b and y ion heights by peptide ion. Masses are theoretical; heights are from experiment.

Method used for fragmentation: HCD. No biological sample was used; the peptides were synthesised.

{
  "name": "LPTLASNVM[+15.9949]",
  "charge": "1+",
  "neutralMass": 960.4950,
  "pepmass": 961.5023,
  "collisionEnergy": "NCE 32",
  "peak_mz": [166.053, 211.144, 265.122, 312.192, 379.165, 425.276, 466.197, 496.313, 537.234, 583.345, 650.318, 697.388, 796.456, 848.418],
  "intensity": [2815, 2090, 4678, 10000, 858, 3813, 1521, 4463, 791, 1763, 661, 2917, 2678, 889],
  "ann": ["y1", "b2", "y2", "b3", "y3", "b4", "y4", "b5", "y5", "b6", "y6", "b7", "b8", "y8"]
}

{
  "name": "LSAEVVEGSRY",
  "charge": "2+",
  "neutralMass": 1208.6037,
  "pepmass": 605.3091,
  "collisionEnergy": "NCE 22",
  "peak_mz": [182.081, 201.123, 272.160, 338.182, 401.203, 405.211, 425.214, 469.733, 482.236, 500.271, 505.251, 514.772, 548.767, 599.340, 611.278, 710.347, 728.383, 785.404, 809.415, 872.436, 938.458, 1009.495, 1028.537, 1096.527],
  "intensity": [479, 1859, 389, 467, 2776, 101, 501, 172, 4492, 3550, 875, 2438, 305, 1719, 6479, 10000, 1136, 237, 4512, 157, 2208, 3438, 440, 1597],
  "ann": ["y1", "b2", "b3", "y2", "b4", "y7²⁺", "y3", "y8²⁺", "y4", "b5", "y9²⁺", "b10²⁺", "y10²⁺", "b6", "y5", "y6", "b7", "b8", "y7", "b9", "y8", "y9", "b10", "y10"]
}

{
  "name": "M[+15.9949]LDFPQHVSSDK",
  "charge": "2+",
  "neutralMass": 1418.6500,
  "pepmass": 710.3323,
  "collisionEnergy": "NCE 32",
  "peak_mz": [147.113, 261.127, 262.140, 349.172, 376.154, 400.698, 436.204, 443.200, 449.225, 522.759, 523.222, 535.272, 580.273, 620.275, 636.815, 672.331, 748.333, 800.390, 885.392, 897.442, 984.461, 1044.511, 1071.493, 1158.525, 1159.538, 1272.622],
  "intensity": [1277, 6909, 1125, 1054, 7075, 38, 4192, 107, 2015, 1786, 1138, 1918, 558, 73, 412, 3074, 240, 751, 529, 10000, 481, 3286, 130, 74, 3843, 502],
  "ann": ["y1", "b2", "y2", "y3", "b3", "y7²⁺", "y4", "b7²⁺", "y8²⁺", "y9²⁺", "b4", "y5", "y10²⁺", "b5", "y11²⁺", "y6", "b6", "y7", "b7", "y8", "b8", "y9", "b9", "b10", "y10", "y11"]
}

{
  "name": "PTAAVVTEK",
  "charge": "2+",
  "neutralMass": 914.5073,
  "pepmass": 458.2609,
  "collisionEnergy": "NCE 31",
  "peak_mz": [147.113, 199.108, 270.145, 276.155, 341.182, 377.203, 409.735, 440.250, 476.271, 539.319, 575.340, 640.366, 646.377, 717.414, 769.409, 818.462],
  "intensity": [1669, 4541, 1155, 1027, 1843, 3567, 134, 1442, 2469, 547, 1804, 193, 3213, 10000, 108, 9307],
  "ann": ["y1", "b2", "b3", "y2", "b4", "y3", "y8²⁺", "b5", "y4", "b6", "y5", "b7", "y6", "y7", "b8", "y8"]
}

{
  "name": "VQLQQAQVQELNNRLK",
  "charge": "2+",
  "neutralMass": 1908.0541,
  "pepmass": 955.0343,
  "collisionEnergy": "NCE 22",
  "peak_mz": [469.277, 597.336, 668.373, 757.468, 784.929, 796.431, 841.471, 881.982, 886.510, 895.500, 1014.569, 1152.601, 1312.733],
  "intensity": [2126, 2043, 1946, 2485, 3816, 1940, 10000, 4854, 1492, 1934, 6045, 1703, 1710],
  "ann": ["b4", "b5", "b6", "y6", "y13²⁺", "b7", "y14²⁺", "b15²⁺", "y7", "b8", "y8", "b10", "y11"]
}

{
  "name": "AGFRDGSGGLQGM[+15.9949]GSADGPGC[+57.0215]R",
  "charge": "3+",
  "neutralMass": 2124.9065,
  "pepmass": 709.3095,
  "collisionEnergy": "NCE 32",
  "peak_mz": [129.066, 175.119, 392.171, 459.725, 489.224, 523.754, 540.714, 546.245, 552.265, 625.783, 661.272, 691.316, 732.309, 748.337, 805.359, 819.341, 819.352, 876.363, 918.443, 1046.501, 1080.420, 1103.523],
  "intensity": [794, 2400, 644, 845, 3076, 872, 552, 10000, 2446, 978, 4553, 2205, 4548, 1364, 6377, 2400, 2400, 7388, 5801, 3328, 2046, 1597],
  "ann": ["b2", "y1", "y3", "b10²⁺", "y4", "b11²⁺", "y11²⁺", "y5", "b12²⁺", "b13²⁺", "y6", "b7", "y7", "b8", "b9", "y8", "b18²⁺", "y9", "b10", "b11", "y11", "b12"]
}

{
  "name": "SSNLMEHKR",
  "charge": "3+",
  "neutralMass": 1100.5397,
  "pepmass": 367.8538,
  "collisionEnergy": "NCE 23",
  "peak_mz": [175.071, 175.119, 220.640, 289.114, 303.214, 350.682, 407.224, 440.273, 464.245, 507.761, 569.315, 700.356, 813.440],
  "intensity": [2037, 1549, 612, 233, 436, 1997, 3296, 1022, 10000, 7700, 1901, 2861, 456],
  "ann": ["b2", "y1", "y3²⁺", "b3", "y2", "y5²⁺", "y6²⁺", "y3", "y7²⁺", "y8²⁺", "y4", "y5", "y6"]
}

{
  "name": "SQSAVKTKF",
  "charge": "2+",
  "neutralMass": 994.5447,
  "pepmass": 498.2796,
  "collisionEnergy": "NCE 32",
  "peak_mz": [166.086, 216.098, 294.181, 303.130, 311.700, 347.218, 374.167, 390.734, 395.229, 415.740, 454.764, 473.235, 523.324, 601.330, 622.392, 693.429, 702.378, 780.461, 830.473],
  "intensity": [1556, 8701, 1155, 1372, 92, 89, 589, 641, 1284, 216, 447, 363, 2712, 81, 1969, 2253, 595, 10000, 344],
  "ann": ["y1", "b2", "y2", "b3", "y5²⁺", "y6²⁺", "b4", "y7²⁺", "y3", "b8²⁺", "y8²⁺", "b5", "y4", "b6", "y5", "y6", "b7", "y7", "b8"]
}